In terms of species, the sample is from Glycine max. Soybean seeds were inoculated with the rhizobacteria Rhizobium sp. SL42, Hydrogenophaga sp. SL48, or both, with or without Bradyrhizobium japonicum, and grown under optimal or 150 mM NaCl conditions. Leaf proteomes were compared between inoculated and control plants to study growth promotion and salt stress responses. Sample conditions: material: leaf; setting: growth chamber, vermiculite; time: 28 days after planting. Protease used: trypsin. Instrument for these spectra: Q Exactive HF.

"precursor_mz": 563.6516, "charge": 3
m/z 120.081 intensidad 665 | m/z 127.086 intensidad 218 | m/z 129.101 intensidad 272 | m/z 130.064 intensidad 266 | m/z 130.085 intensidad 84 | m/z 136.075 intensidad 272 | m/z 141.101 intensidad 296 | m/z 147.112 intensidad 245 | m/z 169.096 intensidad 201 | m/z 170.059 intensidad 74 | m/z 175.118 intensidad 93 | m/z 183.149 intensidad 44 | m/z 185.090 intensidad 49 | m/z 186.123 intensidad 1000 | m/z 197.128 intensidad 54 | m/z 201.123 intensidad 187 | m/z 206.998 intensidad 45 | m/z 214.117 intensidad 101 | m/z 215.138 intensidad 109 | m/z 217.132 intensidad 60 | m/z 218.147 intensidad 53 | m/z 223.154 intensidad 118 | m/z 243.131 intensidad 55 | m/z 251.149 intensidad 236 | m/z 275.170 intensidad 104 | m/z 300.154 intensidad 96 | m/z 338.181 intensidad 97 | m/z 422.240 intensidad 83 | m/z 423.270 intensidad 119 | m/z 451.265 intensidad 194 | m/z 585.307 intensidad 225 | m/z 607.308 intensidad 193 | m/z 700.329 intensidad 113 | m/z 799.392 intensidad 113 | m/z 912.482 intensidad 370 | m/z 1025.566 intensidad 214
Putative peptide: NVLSLHILVDYFGAK
ID confidence: confident, 99%
Molecular formula: C80H125N19O21; Theoretical neutral mass: 1687.9297 Da; Precursor error: +1.9 ppm; Explained intensity: 71%; Cleavages seen: 10 of 14; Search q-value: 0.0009; Observed mass: 1687.933 Da
Explained peaks:
* 147.112 = y1+
* 218.147 = y2+
* 275.170 = y3+
* 422.240 = y4+
* 585.307 = y5+
* 700.329 = y6+
* 799.392 = y7+
* 912.482 = y8+
* 1025.566 = y9+
* 214.117 = b2+
* 129.101 = y1-H2O+
* 130.085 = y1-NH3+
* 201.123 = y2-NH3+
* 186.123 = a2+
* 223.154 = internal-LH-CO
* 251.149 = internal-LH
* 338.181 = internal-SLH
* 451.265 = internal-LSLH
* 120.081 = immonium F
* 136.075 = immonium Y